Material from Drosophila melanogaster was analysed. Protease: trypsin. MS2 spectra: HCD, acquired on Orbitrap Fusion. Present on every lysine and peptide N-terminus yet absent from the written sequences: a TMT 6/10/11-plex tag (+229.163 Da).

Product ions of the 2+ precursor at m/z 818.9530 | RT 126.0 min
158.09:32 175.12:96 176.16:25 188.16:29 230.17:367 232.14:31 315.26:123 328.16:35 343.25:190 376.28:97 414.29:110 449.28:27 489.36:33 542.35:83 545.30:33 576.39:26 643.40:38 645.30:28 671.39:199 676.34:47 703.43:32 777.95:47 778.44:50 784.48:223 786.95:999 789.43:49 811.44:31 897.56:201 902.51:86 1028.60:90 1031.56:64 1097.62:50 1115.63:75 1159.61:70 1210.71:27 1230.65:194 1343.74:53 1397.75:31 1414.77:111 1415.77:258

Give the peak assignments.
175.12,y1
343.25,b1
414.29,b2
542.35,b3
671.39,b4
784.48,b5
897.56,b6
1028.60,b7
1115.63,b8
158.09,y1-NH3
545.30,y5-CH4SO
676.34,y6-CH4SO
789.43,y7-CH4SO
902.51,y8-CH4SO
1031.56,y9-CH4SO
1159.61,y10-CH4SO
1230.65,y11-CH4SO
1097.62,b8-H2O
1210.71,b9-H2O
315.26,a1
643.40,a4
786.95,p-CH4SO 2+
230.17,cleaved tag

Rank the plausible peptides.
LAQELLMSLSM(+15.99)R
Chance of being right: 0.99

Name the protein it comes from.
Delta-1-pyrroline-5-carboxylate synthase (P5CS, Q9VNW6), residues 113 to 124.

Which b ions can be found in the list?
b1, b2, b3, b4, b5, b6, b7 and b8.

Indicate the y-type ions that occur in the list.
y1.